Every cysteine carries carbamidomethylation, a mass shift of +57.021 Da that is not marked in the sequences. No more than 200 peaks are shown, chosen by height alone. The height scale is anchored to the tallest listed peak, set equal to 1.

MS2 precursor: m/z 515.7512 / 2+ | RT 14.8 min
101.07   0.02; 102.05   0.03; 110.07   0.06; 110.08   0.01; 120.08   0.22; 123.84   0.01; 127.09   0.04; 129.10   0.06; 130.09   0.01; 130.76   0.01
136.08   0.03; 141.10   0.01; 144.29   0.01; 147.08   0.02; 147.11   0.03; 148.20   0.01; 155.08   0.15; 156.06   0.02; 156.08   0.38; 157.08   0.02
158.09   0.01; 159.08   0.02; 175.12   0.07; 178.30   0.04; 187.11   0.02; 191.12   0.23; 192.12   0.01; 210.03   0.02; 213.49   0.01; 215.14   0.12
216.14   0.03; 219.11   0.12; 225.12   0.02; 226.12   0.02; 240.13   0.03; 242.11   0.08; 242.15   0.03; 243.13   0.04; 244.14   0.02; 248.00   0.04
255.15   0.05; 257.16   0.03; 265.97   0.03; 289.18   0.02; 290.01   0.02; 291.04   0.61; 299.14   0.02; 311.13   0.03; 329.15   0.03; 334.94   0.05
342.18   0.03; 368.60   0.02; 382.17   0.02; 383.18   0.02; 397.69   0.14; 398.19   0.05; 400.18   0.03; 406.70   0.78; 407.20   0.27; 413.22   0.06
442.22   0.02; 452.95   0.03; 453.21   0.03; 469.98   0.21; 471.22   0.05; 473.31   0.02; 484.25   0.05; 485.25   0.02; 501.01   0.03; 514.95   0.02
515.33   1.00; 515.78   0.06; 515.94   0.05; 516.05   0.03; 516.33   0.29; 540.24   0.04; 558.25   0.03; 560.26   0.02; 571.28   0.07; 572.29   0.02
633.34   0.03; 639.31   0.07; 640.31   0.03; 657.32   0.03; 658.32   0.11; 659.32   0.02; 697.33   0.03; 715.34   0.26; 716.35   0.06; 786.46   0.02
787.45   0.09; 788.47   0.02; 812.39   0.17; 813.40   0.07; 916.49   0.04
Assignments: 156.08: y1 +H, 255.15: y2 +V, 342.18: y3 +S, 413.22: y4 +A, 484.25: y5 +A, 571.28: y6 +S, 658.32: y7 +S, 715.34: y8 +G, 812.39: y9 +P, 406.70: y9²⁺, 442.22: y10²⁺ +A, 219.11: b2 +FA, 697.33: y8-H2O, 397.69: y9-H2O²⁺, 191.12: a2, 127.09: int(PG-CO), 155.08: int(PG), 159.08: int(SA), 187.11: int(SV), 226.12: int(APG), 242.11: int(PGS), 329.15: int(PGSS), 400.18: int(PGSSA), 471.22: int(PGSSAA), 110.07: immonium H, 120.08: immonium F, 157.08: y1+i, 192.12: a2+i, 398.19: y9-H2O²⁺+i, 407.20: y9²⁺+i, 572.29: y6+i, 659.32: y7+i, 716.35: y8+i, 813.40: y9+i
Peptide: FAPGSSAASVH (very high, 99%)
PTMs: none
Theoretical neutral mass: 1029.4880 Da
Bonds covered: 10 of 10
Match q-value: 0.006
Measured neutral mass: 1029.488 Da
Specificity: one end was not made by the enzyme
Order taken from the database: none

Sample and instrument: Organism(s): Xenopus laevis. Recorded for this sample: material: egg extract replicating chromatin; fraction: band 08. Enzymatic digestion was performed using trypsin. MS instrument: Orbitrap Fusion Lumos.